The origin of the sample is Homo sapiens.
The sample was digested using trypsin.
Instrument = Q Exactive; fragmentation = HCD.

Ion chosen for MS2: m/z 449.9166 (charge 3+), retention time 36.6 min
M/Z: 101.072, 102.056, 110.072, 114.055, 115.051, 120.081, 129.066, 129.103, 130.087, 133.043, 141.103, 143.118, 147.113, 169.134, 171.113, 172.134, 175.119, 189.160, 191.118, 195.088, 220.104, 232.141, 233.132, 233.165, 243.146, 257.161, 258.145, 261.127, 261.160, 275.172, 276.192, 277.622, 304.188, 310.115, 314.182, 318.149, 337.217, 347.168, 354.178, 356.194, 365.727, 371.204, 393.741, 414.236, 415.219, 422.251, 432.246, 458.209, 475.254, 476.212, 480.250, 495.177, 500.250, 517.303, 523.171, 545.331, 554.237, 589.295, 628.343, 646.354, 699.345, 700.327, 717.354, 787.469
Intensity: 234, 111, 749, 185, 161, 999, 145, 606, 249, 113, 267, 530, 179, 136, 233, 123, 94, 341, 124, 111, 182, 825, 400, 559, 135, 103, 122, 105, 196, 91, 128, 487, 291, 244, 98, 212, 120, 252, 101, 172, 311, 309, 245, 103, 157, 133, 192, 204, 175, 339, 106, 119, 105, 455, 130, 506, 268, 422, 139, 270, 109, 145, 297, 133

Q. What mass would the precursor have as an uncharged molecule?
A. The neutral mass is 1346.728 Da, from (m/z − 1.00728) × 3.

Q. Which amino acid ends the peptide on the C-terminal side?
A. Residue: lysine (K).

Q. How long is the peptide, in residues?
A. Its length is 11 residues.

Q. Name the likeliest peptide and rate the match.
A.
1. AVM(ox)ISAIEK(gg)QK 99%

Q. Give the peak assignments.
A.
y1+ +K	147.11
y2+ +Q	275.17
y4+ +EK(gg)	646.35
b2+ +AV	171.11
b3+ +M(ox)	318.15
y1-H2O+	129.10
y1-NH3+	130.09
y2-H2O+	257.16
y2-NH3+	258.15
y4-H2O+	628.34
b5-H2O+	500.25
a2+	143.12
Q immonium	101.07
E immonium	102.06

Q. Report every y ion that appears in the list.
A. y1, y2 and y4.

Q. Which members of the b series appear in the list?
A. b2 and b3.

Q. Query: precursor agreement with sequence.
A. The theoretical m/z is 449.9149, which gives an error of +3.8 ppm.